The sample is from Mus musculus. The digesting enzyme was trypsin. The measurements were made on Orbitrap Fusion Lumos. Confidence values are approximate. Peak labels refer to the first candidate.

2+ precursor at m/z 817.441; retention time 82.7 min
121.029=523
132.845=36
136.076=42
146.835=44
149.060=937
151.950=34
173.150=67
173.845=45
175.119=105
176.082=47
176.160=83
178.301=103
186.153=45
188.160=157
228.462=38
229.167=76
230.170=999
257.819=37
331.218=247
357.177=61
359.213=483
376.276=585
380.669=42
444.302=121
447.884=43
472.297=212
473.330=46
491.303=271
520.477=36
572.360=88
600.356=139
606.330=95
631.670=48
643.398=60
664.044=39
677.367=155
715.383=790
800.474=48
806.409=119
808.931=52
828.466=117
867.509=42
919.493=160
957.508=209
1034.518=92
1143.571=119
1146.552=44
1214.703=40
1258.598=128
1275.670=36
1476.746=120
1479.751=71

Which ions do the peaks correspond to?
[(376.276, "y1 +K[TMT6plex]"), (491.303, "y2 +D"), (606.330, "y3 +D"), (677.367, "y4 +A"), (806.409, "y5 +E"), (919.493, "y6 +L"), (1034.518, "y7 +D"), (1275.670, "y9 +LQ"), (359.213, "b1 +[TMT6plex]-E"), (472.297, "b2 +L"), (600.356, "b3 +Q"), (715.383, "b4 +D"), (828.466, "b5 +L"), (957.508, "b6 +E"), (1143.571, "b8 +AD"), (1258.598, "b9 +D"), (331.218, "a1"), (444.302, "a2"), (572.360, "a3"), (800.474, "a5"), (808.931, "prec-NH3(2+)"), (357.177, "int LQD"), (230.170, "tag ion")]

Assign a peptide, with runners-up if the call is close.
[TMT6plex]-ELQDLEADDK[TMT6plex]
Confidence: very high, 99%
Alternative assignments: none

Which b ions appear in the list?
b1, b2, b3, b4, b5, b6, b8 and b9.

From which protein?
Ubiquitin carboxyl-terminal hydrolase 53 (Usp53, P15975), residues 751 to 760.

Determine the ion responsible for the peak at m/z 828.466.
For m/z 828.466, the assignment is b5: the first 5 residues (ELQDL), charge 1+.